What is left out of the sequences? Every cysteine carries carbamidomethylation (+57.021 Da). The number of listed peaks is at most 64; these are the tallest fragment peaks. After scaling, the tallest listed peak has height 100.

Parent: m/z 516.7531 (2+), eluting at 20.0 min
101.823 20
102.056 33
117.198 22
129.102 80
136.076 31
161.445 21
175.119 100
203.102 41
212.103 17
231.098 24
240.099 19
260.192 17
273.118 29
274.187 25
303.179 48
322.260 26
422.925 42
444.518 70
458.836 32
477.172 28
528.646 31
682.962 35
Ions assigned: 175.119 [y1], 303.179 [y2], 203.102 [a2], 102.056 [Imm-E], 231.098 [b2]
Peptide call: TEEQLEQR
Chance of being right: 90%
Next best: none
Mods: none | Chemical formula: C41H69N13O18 | Precursor mass error: +3.2 ppm | Intensity explained: 31% | Cleavages seen: 3 of 7 | From protein: RND family transporter (FUT82_07075, A0A0B7GWM8) | Position in protein: 412-419

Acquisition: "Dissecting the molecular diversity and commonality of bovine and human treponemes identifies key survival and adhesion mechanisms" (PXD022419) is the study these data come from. Sample details: material: cell pellet. The protease used was trypsin. Tandem mass spectra were obtained on Q Exactive.